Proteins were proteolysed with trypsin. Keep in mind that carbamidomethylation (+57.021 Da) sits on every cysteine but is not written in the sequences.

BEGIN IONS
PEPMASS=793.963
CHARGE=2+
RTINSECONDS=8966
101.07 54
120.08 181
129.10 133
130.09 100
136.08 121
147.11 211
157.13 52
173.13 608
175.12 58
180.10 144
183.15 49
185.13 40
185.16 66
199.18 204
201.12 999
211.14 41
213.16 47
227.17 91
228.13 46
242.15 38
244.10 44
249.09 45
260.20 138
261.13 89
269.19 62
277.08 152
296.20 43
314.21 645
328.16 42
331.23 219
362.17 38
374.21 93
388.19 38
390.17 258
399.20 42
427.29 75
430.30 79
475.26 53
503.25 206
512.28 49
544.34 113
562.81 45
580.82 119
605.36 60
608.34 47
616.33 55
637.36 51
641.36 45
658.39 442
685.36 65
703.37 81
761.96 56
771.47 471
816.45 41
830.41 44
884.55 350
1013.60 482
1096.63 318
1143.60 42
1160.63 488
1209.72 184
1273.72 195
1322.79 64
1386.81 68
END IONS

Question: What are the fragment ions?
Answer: 147.11 y1 +K; 260.20 y2 +L; 331.23 y3 +A; 430.30 y4 +V; 544.34 y5 +N; 658.39 y6 +N; 771.47 y7 +I; 884.55 y8 +L; 1013.60 y9 +E; 1160.63 y10 +M(ox); 580.82 y10++; 1273.72 y11 +I; 637.36 y11++; 1386.81 y12 +I; 201.12 b2 +TV; 314.21 b3 +I; 427.29 b4 +I; 703.37 b6 +M(ox)E; 816.45 b7 +L; 129.10 y1-H2O; 130.09 y1-NH3; 641.36 y6-NH3; 1096.63 y10-CH4SO; 1143.60 y10-NH3; 1209.72 y11-CH4SO; 605.36 y11-CH4SO++; 1322.79 y12-CH4SO; 296.20 b3-H2O; 685.36 b6-H2O; 173.13 a2; 761.96 p-CH4SO++; 157.13 AL-CO internal; 185.13 AL internal; 185.16 VI-CO internal; 199.18 II-CO internal; 213.16 VI internal; 227.17 II internal; 228.13 IN internal; 249.09 M(ox)E-CO internal; 261.13 IM(ox) internal; 277.08 M(ox)E internal; 328.16 NNV internal; 374.21 IIM(ox) internal; 390.17 IM(ox)E internal; 399.20 NNVA internal; 503.25 IIM(ox)E internal

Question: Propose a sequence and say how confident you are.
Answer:
1) TVIIM(ox)ELINNVALK, probability 0.99

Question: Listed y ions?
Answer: y1, y2, y3, y4, y5, y6, y7, y8, y9, y10, y11 and y12.